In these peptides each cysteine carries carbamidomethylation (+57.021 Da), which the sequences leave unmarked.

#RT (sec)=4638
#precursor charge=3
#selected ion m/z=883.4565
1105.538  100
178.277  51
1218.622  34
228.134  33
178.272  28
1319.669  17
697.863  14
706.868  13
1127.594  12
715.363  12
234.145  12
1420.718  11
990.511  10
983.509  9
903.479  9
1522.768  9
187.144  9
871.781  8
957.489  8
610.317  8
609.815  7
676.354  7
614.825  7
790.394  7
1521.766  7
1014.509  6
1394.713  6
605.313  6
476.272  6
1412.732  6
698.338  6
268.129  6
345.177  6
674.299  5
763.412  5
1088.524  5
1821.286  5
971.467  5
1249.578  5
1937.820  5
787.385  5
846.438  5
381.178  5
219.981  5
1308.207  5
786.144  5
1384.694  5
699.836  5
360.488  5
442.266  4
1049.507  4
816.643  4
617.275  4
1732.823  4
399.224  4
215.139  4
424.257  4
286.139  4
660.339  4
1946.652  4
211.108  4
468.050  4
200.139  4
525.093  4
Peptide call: LNITSDALEGITTTIDSLNAELESK
How sure: 99%
Modifications: none
Elemental formula: C112H190N28O45
Calculated monoisotopic mass: 2647.3440 Da
Share of listed intensity explained: 60%
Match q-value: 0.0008
Protein match: Structural maintenance of chromosomes protein 3 (SMC3, P47037)
Residues: 819-843
Protein's organism: Saccharomyces cerevisiae
Marked peaks: 187.144 [internal IT-28], 200.139 [a2], 211.108 [b2-17], 215.139 [internal IT], 228.134 [b2], 234.145 [y2], 345.177 [y3-18], 424.257 [b4-18], 442.266 [b4], 476.272 [y4], 605.313 [y5], 609.815 [y11(2+)], 610.317 [y11(2+)+i], 660.339 [y12(2+)], 676.354 [y6], 698.338 [b7-17], 715.363 [b7], 790.394 [y7], 846.438 [y16(2+)], 903.479 [y8], 957.489 [b9], 990.511 [y9], 1014.509 [b10], 1105.538 [y10], 1127.594 [b11], 1218.622 [y11], 1319.669 [y12], 1412.732 [b14-18], 1420.718 [y13], 1521.766 [y14], 1522.768 [y14+i]

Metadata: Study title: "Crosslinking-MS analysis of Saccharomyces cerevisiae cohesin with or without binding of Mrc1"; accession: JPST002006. This sample is of Saccharomyces cerevisiae origin. Sample conditions: material: purified proteins (cohesin, Tof1-Csm3, Chl1); treatment: with Mrc1; extract: size exclusion chromatography crosslink enrichment; fraction: SEC fraction 7. The digesting enzyme was trypsin. Instrument: Orbitrap Fusion Lumos.